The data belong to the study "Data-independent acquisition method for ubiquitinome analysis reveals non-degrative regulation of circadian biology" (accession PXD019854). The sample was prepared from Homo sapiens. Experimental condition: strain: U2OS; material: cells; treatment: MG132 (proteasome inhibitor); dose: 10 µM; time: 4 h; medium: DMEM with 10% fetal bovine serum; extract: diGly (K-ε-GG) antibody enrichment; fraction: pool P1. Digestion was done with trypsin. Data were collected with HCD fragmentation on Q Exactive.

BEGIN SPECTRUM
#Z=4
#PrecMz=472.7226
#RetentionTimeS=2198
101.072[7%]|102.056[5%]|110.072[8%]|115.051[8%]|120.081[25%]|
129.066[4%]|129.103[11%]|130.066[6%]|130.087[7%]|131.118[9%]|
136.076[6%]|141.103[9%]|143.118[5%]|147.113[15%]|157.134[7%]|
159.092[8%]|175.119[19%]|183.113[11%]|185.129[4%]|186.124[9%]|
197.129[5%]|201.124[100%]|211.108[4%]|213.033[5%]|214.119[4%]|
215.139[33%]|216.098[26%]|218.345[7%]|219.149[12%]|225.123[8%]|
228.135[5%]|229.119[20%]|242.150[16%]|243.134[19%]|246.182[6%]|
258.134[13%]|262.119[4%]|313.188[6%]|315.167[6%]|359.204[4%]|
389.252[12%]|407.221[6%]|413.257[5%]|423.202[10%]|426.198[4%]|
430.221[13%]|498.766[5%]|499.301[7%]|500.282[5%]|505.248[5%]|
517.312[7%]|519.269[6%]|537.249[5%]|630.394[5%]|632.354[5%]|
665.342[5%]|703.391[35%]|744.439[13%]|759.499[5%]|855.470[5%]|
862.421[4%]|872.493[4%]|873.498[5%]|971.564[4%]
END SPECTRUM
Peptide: M[Oxidation]PASSWTDHK[GG]EALER
Posterior probability: 45%
Competing matches: RQVHQC[Carbamidomethyl]RC[Carbamidomethyl]YGC[Carbamidomethyl]HVK 5%
Precursor neutral mass: 1886.861 Da
Annotated peaks under the best match: immonium E (102.06), immonium H (110.07), immonium W (159.09), y1 (175.12), b5-CH4SO (426.20), y7^2+ (498.77), y14-NH3^2+ (862.42)